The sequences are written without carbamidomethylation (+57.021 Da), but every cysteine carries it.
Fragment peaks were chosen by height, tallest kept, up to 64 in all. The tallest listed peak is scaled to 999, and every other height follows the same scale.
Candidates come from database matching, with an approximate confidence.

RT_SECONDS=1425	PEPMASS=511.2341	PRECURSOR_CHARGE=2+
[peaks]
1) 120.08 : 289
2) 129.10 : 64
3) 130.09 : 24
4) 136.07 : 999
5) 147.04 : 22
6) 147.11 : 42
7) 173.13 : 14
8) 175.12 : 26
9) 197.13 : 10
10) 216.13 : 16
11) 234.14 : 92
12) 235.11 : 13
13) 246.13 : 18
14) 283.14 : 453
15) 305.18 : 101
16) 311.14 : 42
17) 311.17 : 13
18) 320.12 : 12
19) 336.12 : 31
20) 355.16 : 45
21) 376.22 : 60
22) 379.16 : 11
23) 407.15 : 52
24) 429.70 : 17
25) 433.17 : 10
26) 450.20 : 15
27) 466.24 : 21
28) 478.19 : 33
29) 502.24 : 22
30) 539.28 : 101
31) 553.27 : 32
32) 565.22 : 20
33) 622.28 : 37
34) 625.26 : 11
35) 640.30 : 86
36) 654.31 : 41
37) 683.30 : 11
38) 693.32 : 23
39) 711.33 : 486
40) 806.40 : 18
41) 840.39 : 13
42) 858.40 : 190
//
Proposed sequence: YFGDYAASK
Probability correct: 99%
Matched intensity: 87%
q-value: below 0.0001
Taxon: Caenorhabditis elegans
Measured neutral mass: 1020.454 Da
Order not fixed by the main ion series: none
Annotation: immonium F = 120.08, y1-H2O = 129.10, y1-NH3 = 130.09, immonium Y = 136.07, y1 = 147.11, y2-H2O = 216.13, y2 = 234.14, internal YA = 235.11, a2 = 283.14, y3 = 305.18, b2 = 311.14, internal FGD = 320.12, internal GDY = 336.12, y4 = 376.22, internal GDYA = 407.15, y8 2+ = 429.70, y5 = 539.28, y6 = 654.31, y7-H2O = 693.32, y7 = 711.33, y8-H2O = 840.39, y8 = 858.40

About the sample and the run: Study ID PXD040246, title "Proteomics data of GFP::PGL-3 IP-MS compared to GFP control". The analysed material came from Caenorhabditis elegans. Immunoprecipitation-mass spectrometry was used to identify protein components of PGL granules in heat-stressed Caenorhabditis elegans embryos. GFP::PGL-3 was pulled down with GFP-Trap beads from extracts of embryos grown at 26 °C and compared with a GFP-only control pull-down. Experimental condition: material: embryos; treatment: heat stress (26 °C); extract: GFP-Trap immunoprecipitation. The peptides result from digestion with trypsin. Instrument: Orbitrap Exploris 480; fragmentation: HCD.